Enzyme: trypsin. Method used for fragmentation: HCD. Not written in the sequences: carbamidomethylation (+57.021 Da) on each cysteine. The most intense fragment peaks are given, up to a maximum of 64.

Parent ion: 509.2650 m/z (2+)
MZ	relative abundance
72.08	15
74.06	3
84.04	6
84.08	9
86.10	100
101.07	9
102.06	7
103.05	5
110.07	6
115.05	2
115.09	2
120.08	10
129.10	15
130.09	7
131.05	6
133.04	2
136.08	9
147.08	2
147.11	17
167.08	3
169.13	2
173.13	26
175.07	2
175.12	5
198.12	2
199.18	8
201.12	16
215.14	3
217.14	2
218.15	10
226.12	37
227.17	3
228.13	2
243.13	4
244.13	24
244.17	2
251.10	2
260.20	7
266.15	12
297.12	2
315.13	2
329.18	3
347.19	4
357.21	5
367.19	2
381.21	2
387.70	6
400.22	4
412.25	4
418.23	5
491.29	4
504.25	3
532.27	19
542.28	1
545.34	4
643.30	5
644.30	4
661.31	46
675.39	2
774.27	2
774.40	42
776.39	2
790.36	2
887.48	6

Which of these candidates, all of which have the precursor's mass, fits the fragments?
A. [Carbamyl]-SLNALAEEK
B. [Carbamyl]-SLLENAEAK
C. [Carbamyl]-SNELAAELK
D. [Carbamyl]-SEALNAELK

[Carbamyl]-SLLENAEAK, listed as B.

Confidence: almost certain, 99%
What each peak is: 147.11 y1 | 218.15 y2 | 347.19 y3 | 418.23 y4 | 532.27 y5 | 661.31 y6 | 774.40 y7 | 387.70 y7(2+) | 887.48 y8 | 131.05 b1 | 244.13 b2 | 357.21 b3 | 129.10 y1-H2O | 130.09 y1-NH3 | 201.12 y2-NH3 | 329.18 y3-H2O | 400.22 y4-H2O | 643.30 y6-H2O | 226.12 b2-H2O | 103.05 a1 | 199.18 int. LL-CO | 215.14 int. LE-CO | 227.17 int. LL | 243.13 int. LE | 297.12 int. ENA-H2O | 315.13 int. ENA | 84.04 imm(E-H2O) | 84.08 imm(K-NH3) | 86.10 imm(L/I) | 102.06 imm(E)